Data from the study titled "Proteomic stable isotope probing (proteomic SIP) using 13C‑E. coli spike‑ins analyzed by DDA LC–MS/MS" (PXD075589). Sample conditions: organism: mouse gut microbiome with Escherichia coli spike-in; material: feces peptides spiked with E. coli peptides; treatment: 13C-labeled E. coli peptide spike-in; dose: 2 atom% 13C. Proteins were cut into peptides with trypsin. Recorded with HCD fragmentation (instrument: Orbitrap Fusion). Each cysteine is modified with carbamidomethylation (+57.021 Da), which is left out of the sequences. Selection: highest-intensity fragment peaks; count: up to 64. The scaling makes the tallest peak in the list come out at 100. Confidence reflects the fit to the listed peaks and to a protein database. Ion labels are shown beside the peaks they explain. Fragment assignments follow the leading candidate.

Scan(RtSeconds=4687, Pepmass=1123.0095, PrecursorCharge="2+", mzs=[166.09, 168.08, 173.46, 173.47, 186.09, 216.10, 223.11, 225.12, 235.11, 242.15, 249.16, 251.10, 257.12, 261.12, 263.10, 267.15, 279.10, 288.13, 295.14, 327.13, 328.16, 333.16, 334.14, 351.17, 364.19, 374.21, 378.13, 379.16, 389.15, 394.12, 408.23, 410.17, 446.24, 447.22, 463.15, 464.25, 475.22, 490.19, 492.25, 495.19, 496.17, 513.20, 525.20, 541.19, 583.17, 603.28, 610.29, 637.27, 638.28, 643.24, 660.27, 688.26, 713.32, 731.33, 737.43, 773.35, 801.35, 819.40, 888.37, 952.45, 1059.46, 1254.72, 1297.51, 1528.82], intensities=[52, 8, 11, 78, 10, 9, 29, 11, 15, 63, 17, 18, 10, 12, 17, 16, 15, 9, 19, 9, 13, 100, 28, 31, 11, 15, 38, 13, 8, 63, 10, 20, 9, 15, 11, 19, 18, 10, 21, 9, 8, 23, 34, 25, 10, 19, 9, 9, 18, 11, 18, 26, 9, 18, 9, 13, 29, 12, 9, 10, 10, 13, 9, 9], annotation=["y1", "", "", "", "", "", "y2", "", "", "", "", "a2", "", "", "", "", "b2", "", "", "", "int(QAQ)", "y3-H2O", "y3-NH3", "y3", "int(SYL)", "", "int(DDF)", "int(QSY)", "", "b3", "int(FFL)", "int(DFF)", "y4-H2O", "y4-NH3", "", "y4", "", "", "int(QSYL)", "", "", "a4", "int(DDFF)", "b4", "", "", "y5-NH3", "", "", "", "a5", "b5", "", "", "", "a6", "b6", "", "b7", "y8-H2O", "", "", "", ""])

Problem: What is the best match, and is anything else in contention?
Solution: YDDFFLSSTQAQQSYLQGF - firm, 99%